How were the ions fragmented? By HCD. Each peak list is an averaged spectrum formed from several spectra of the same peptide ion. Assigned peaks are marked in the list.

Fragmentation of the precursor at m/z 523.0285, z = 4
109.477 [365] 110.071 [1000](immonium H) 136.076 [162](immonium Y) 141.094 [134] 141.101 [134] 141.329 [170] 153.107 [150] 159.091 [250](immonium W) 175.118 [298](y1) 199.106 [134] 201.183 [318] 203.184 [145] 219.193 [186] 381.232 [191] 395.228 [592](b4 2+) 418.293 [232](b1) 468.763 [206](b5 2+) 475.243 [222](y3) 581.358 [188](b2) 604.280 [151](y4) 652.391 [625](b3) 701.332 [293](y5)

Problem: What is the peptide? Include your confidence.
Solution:
1) [iTRAQ8plex]-LYAHFVNAPAPEWNR: near certain, 99%

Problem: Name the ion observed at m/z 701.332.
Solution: That's y5 at m/z 701.332, in other words the last 5 residues (PEWNR), charge 1+.

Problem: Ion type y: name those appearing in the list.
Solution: y1, y3, y4 and y5.